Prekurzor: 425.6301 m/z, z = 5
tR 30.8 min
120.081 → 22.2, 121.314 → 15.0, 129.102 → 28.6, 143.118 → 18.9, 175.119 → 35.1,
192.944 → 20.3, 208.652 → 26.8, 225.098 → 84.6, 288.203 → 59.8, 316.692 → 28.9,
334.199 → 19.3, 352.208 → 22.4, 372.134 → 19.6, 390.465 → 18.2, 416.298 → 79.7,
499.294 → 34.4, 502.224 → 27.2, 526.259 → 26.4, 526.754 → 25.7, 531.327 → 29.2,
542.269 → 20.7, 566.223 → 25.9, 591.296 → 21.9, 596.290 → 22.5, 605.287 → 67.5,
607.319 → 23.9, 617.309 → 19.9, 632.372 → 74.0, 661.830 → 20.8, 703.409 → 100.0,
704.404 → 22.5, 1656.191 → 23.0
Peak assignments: 416.298 = y3+ +LRK | 208.652 = y3++ | 531.327 = y4+ +D | 632.372 = y5+ +T | 316.692 = y5++ | 703.409 = y6+ +A | 352.208 = y6++ | 661.830 = b12++ | 129.102 = y1-H2O+ | 617.309 = b11-H2O++ | 372.134 = int. SHM(+15.99)
Top hit: ISHM(+15.99)PSRPELSAVATDLRK 90%
Mods: oxidation on M4
Theoretical neutral mass: 2123.1157 Da
Explained intensity: 41%
Protein match: Rho-related GTP-binding protein RhoE (RND3, P61587)
Position in protein: 217-235
Taxon: Homo sapiens

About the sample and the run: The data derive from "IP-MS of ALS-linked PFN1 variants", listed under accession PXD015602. Origin (species): Homo sapiens. The digestion used trypsin. Precursors were fragmented using HCD; instrument: Q Exactive.